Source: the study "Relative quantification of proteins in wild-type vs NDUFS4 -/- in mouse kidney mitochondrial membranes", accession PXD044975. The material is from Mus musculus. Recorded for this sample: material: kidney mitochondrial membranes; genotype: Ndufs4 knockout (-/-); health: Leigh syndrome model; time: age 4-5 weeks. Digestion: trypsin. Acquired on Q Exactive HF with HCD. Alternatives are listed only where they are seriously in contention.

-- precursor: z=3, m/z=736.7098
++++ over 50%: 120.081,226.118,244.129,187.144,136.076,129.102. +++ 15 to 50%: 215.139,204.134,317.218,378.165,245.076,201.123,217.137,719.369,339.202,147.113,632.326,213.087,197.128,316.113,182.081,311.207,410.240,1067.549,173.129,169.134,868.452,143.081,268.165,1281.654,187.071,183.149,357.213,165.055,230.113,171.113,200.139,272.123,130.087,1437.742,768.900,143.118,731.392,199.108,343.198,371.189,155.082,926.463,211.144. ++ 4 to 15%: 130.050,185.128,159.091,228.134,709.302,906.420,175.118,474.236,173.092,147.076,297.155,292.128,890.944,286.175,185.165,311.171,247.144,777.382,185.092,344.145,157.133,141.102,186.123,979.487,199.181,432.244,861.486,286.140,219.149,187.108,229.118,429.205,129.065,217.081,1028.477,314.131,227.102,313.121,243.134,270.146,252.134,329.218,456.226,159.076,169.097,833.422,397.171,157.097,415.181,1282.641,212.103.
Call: AATLADEVGVDVAQHVAEDLGK
Confidence: 0.99
Mods: none; Precursor error: +0.3 ppm; Explained intensity: 41%; Cleavages seen: 16 of 21; Protein: Trifunctional enzyme subunit alpha, mitochondrial (Hadha, Q8BMS1); Location: 584-605; Species: Mus musculus; Specificity: one end was not made by the enzyme
Matched peaks:
147.113,y1
204.134,y2
317.218,y3
432.244,y4
632.326,y6
731.392,y7
868.452,y8
1067.549,y10
1281.654,y12
1437.742,y14
719.369,y14(2+)
768.900,y15(2+)
833.422,y16(2+)
890.944,y17(2+)
926.463,y18(2+)
143.081,b2
244.129,b3
357.213,b4
129.102,y1-H2O
130.087,y1-NH3
186.123,y2-H2O
187.108,y2-NH3
979.487,y9-NH3
226.118,b3-H2O
339.202,b4-H2O
410.240,b5-H2O
329.218,a4
268.165,internal ATL-H2O
272.123,internal GVD
286.140,internal EVG
286.175,internal ATL
316.113,internal ADE
344.145,internal DEV
371.189,internal VGVD
415.181,internal ADEV